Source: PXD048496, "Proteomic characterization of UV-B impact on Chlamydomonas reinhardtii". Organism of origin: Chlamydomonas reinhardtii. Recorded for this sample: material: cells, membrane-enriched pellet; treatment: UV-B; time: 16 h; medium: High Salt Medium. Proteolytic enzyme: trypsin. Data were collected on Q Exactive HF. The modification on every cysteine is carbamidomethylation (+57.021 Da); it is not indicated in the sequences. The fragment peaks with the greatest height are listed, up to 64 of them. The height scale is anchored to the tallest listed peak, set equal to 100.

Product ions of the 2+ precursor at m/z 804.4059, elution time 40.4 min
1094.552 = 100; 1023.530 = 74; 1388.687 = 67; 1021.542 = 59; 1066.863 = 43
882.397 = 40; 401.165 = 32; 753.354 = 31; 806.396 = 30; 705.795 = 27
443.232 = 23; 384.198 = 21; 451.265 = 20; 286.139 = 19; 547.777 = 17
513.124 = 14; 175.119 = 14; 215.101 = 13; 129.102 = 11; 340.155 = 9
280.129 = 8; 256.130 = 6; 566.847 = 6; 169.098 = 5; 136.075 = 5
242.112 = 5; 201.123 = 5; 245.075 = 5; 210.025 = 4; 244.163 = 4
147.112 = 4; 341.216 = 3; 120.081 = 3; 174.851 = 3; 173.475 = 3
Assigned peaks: 175.119: y1+ +R, 451.265: y3+ +YL, 1023.530: y8+, 1094.552: y9+ +A, 547.777: y9++, 215.101: b2+ +(fo)-SV, 286.139: b3+ +A, 401.165: b4+ +D, 136.075: imm(Y)
Assignment: (fo)-SVADLANTNKDYLR
Reliability: medium, 80%